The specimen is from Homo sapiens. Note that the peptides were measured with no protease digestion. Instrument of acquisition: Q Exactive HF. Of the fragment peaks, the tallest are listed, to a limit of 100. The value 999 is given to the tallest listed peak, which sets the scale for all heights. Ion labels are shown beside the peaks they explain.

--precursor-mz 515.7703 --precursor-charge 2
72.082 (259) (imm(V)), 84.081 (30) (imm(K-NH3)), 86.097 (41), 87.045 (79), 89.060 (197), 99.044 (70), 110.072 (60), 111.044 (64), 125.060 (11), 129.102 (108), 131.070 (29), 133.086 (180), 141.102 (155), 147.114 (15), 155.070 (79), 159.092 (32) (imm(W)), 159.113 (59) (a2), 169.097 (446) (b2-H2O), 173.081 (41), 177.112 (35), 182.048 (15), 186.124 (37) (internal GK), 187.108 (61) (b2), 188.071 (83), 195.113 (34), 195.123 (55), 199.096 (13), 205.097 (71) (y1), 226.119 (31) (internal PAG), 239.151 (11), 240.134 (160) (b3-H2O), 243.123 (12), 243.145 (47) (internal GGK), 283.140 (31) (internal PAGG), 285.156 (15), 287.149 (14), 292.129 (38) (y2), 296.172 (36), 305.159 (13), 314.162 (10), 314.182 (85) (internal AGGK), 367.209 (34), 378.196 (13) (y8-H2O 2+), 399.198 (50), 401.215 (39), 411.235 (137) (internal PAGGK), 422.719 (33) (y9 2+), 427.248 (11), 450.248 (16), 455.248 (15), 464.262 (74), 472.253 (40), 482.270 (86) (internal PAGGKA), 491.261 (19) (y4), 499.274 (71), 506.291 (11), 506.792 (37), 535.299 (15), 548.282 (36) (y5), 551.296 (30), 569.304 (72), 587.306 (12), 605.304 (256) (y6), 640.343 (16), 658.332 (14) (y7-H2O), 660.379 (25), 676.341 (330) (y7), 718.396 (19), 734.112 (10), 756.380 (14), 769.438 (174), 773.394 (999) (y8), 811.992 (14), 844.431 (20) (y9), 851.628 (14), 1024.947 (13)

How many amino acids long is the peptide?
Residue count: 11.

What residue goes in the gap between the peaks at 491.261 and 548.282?
The spacing comes out at 57.021. That corresponds to glycine (G), residue mass 57.021.

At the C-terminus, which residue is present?
Tryptophan (W)

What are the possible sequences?
VSAPAGGKASW (firm)

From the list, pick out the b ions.
b2.

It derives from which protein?
Semaphorin-4B (SEMA4B, Q9NPR2), residues 698 to 708.